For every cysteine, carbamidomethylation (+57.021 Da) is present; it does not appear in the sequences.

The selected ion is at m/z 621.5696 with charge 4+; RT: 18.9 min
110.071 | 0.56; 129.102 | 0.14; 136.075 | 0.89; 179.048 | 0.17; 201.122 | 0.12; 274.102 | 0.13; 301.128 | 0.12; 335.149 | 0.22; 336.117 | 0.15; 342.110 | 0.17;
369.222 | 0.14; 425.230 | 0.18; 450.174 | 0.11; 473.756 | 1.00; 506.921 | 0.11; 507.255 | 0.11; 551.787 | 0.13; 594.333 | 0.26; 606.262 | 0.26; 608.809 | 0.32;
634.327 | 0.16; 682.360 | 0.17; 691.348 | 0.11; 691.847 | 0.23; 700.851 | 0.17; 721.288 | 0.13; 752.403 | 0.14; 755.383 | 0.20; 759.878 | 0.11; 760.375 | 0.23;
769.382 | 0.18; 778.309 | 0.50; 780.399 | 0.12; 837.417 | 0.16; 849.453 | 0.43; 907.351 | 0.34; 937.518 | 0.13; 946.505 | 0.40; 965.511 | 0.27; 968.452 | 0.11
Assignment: TQRPQAPSVHNPSHPPSAPQPPR
Chance of being right: 90%
Molecular formula: C107H167N37O32
Precursor mass error: -3.4 ppm
Stretches of unproven order: T1-A6, P7-V9, P12-S13, S17-A18, P19-Q20, P21-R23
Fragment matches:
- 473.756: y9++
- 110.071: imm(H)
- 849.453: y8
- 946.505: y9
- 608.809: b11++
- 965.511: b9
- 594.333: y5
- 760.375: b14-H2O++
- 691.847: b13-H2O++
- 769.382: b14++
- 425.230: y8++
- 700.851: b13++
- 682.360: b6
- 634.327: y12++
- 369.222: y3
- 752.403: y7
- 551.787: b10++
- 937.518: a9
- 507.255: y14+++ isotope
- 506.921: y14+++
- 691.348: y13++
- 759.878: y14++

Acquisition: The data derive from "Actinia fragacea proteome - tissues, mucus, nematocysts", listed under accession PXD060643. The sample was sourced from Actinia fragacea. The sample: extract: SDT buffer protein extract, trypsin digest. Enzyme used for proteolysis: trypsin. Instrument: Q Exactive HF; fragmentation: HCD.